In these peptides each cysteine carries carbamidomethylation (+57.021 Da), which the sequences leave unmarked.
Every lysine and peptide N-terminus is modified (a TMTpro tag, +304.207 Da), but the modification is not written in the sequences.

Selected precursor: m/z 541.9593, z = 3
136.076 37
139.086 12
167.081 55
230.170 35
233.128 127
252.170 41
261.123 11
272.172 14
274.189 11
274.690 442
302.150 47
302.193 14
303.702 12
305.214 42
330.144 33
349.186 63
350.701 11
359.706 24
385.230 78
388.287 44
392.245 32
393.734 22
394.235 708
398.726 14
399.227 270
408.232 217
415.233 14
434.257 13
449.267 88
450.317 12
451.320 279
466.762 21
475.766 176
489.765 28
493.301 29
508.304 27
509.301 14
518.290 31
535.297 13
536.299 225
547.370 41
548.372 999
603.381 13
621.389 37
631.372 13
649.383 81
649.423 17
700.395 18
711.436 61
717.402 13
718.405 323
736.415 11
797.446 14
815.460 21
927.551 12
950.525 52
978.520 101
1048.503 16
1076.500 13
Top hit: SGSIS(ph)PYPK
Match probability: 99%
Modifications: phosphorylation on S5 | Molecular formula: C58[13C]14H117N12[15N]4O23P | Precursor mass error: -0.3 ppm | Intensity explained: 58% | Protein's organism: Homo sapiens | Precursor neutral mass: 1622.856 Da | Termini: one end was not made by the enzyme
Assignments:
y1+: 451.32
y2+: 548.37
y2++: 274.69
y3+: 711.44
b1+: 392.25
b2+: 449.27
b3+: 536.30
b4+: 649.38
b7+: 1076.50
b3-H2O+: 518.29
b4-H2O+: 631.37
b5-H3PO4+: 718.41
b6-H3PO4+: 815.46
b7-H3PO4+: 978.52
a3+: 508.30
a4+: 621.39
a7+: 1048.50
p-H3PO4+++: 509.30
PY-CO internal: 233.13
PY internal: 261.12
imm Y: 136.08
whole tag: 305.21

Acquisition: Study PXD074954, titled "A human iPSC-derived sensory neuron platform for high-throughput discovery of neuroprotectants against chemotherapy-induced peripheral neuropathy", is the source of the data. In terms of species, the sample is from Homo sapiens. SDS lysis, reduction/alkylation, methanol/chloroform precipitation, Lys-C/trypsin digestion, Fe-NTA phosphopeptide enrichment, TMTpro 18plex labelling, high-pH reversed-phase fractionation into 24 fractions, LC-MS/MS on Orbitrap Ascend. Experimental condition: run type: fraction series; extract: Fe-NTA phosphopeptide enrichment; fraction: 3. Enzyme: trypsin. The peptide ions were fragmented by HCD; the mass spectrometer was Orbitrap Ascend.